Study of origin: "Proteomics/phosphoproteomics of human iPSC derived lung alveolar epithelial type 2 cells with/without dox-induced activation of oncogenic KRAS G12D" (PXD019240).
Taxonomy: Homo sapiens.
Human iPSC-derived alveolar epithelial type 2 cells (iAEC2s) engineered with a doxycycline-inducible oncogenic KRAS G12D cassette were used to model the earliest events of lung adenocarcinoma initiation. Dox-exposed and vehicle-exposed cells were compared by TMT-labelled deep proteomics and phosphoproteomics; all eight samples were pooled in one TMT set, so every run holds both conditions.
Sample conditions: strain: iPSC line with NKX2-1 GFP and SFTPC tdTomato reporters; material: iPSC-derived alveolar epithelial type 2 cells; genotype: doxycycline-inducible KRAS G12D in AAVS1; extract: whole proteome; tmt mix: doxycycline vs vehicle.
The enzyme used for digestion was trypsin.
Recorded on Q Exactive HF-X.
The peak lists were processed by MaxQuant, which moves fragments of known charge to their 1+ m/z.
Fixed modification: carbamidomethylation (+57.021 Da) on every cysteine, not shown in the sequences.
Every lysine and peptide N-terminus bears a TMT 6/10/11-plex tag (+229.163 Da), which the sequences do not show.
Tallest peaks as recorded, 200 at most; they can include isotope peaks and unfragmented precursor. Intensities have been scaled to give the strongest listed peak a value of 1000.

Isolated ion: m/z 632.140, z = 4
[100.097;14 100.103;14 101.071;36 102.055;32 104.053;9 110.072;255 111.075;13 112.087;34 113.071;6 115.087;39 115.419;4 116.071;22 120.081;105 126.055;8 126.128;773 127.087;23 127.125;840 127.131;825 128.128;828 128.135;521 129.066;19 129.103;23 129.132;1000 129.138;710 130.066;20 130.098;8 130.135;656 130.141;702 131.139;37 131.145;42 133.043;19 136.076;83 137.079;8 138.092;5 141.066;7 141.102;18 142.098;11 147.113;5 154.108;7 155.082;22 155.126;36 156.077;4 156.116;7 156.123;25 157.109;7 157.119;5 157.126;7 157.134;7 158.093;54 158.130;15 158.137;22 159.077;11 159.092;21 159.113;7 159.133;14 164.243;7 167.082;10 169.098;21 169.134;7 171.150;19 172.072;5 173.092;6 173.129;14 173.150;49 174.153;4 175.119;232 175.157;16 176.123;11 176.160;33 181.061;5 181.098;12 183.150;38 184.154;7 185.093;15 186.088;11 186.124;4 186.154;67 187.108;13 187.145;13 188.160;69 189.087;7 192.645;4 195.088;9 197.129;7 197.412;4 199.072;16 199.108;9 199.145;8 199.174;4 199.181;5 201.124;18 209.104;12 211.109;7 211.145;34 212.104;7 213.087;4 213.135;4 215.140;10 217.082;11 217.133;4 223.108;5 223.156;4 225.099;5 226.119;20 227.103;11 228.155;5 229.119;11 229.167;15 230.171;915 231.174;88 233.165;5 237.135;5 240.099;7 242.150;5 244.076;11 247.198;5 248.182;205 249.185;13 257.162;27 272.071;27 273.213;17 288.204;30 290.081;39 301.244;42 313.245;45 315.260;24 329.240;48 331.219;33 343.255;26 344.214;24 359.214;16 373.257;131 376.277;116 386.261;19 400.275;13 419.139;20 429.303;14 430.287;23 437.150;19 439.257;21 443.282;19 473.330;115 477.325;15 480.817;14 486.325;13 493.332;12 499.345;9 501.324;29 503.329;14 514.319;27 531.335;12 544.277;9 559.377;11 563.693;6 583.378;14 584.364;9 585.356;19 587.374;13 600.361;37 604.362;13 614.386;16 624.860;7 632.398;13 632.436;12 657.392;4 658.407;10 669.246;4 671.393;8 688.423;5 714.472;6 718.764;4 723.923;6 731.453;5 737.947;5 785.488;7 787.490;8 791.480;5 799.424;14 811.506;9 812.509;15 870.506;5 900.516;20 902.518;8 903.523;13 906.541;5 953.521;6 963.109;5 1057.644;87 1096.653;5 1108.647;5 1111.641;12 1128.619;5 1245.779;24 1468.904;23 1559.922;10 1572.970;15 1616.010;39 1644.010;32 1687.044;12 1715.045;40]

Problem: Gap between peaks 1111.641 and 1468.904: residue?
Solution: Between the peaks lies a gap of 357.263, matching lysine (K) with a TMT 6/10/11-plex tag, for which the residue mass is 357.258.

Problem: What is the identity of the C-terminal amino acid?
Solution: R (arginine).

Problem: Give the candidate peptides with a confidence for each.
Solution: VNAAKN(+0.98)KTGAAPIIDVVR, probability 0.99

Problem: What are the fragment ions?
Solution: 112.09: imm R-NH3, 126.13: reporter, 127.13: reporter, 127.13: reporter, 128.13: reporter, 128.14: reporter, 129.13: reporter, 129.14: reporter, 130.14: reporter, 130.14: reporter, 131.14: reporter, 131.15: reporter, 157.11: y1-H2O, 158.09: y1-NH3, 175.12: y1, 176.12: y1 M+1, 230.17: tag ion, 231.17: tag ion M+1, 257.16: y2-NH3, 301.24: a1, 329.24: b1, 373.26: y3, 443.28: b2, 486.33: a3, 514.32: b3, 585.36: b4, 811.51: y7, 1057.64: b6, 1111.64: y11, 1468.90: y12, 1572.97: b9, 1616.01: a10, 1644.01: b10, 1687.04: a11, 1715.05: b11

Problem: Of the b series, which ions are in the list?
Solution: b1, b2, b3, b4, b6, b9, b10 and b11.

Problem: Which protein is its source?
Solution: Large ribosomal subunit protein uL15 (RPL27A, P46776), residues 88 to 105.